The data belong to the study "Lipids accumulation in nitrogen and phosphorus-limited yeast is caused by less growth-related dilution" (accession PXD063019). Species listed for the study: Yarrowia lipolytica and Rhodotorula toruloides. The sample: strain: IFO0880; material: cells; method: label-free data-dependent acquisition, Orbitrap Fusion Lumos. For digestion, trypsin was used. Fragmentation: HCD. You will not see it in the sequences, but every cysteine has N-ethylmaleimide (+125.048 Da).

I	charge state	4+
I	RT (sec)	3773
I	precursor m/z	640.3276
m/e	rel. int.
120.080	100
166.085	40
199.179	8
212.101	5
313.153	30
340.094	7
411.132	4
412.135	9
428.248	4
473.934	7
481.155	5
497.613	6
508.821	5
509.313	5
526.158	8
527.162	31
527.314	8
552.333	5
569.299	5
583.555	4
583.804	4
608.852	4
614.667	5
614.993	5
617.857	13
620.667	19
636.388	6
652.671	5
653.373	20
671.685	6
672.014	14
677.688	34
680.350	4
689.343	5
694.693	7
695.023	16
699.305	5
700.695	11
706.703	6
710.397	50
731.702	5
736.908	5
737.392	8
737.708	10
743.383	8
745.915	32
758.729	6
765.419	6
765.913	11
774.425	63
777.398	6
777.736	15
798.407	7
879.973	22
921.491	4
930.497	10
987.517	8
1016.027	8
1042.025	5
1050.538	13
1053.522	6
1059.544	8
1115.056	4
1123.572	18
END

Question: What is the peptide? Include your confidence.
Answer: LRHTKPGLLSMANAGPNTNGSQFF
Probability correct: 99%

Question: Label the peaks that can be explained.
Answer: 166.085 -> y(1), 313.153 -> y(2), 699.305 -> y(6), 636.388 -> b(5), 508.821 -> b(9)++, 552.333 -> b(10)++, 617.857 -> b(11)++, 653.373 -> b(12)++, 710.397 -> b(13)++, 473.934 -> b(13)+++, 745.915 -> b(14)++, 497.613 -> b(14)+++, 774.425 -> b(15)++, 879.973 -> b(17)++, 930.497 -> b(18)++, 620.667 -> b(18)+++, 987.517 -> b(19)++, 1016.027 -> b(20)++, 677.688 -> b(20)+++, 1059.544 -> b(21)++, 706.703 -> b(21)+++, 1123.572 -> b(22)++, 798.407 -> b(23)+++, 608.852 -> b(11)-H2O++, 736.908 -> b(14)-H2O++, 765.419 -> b(15)-H2O++, 765.913 -> b(15)-NH3++, 921.491 -> b(18)-H2O++, 1050.538 -> b(21)-H2O++, 1115.056 -> b(22)-NH3++, 212.101 -> internal-PN, 120.080 -> Imm-F

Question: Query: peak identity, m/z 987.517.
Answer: That peak, m/z 987.517, is b(19)++: the first 19 residues (LRHTKPGLLSMANAGPNTN), charge 2+.